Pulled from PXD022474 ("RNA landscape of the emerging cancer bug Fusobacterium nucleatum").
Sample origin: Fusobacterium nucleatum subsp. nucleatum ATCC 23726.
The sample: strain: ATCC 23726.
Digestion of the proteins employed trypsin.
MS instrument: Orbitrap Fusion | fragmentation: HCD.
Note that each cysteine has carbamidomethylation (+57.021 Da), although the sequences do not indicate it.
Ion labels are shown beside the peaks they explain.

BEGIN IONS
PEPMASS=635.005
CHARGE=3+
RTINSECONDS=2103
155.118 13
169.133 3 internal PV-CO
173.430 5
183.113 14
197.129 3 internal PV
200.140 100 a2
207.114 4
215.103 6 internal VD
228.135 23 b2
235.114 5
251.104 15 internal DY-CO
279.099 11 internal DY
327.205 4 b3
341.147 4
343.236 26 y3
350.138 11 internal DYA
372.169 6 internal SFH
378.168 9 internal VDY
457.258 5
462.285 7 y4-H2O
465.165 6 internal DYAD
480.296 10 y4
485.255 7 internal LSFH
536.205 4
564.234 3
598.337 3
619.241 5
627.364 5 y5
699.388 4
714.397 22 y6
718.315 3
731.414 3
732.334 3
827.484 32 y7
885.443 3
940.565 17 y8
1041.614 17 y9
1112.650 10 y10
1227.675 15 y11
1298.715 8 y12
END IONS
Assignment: NIVDYADATILSFHPVK [confident]
Chemical formula: C88H135N21O26
Monoisotopic mass: 1901.9887 Da
Matched intensity: 82%
Source protein: UDP-4-keto-6-deoxy-N-acetylglucosamine 4-aminotransferase (pseC, D5RFF7)
Residues: 168-184
Observed mass: 1901.993 Da
Residues whose order the peaks leave open: N1-I2, D4-Y5, P15-K17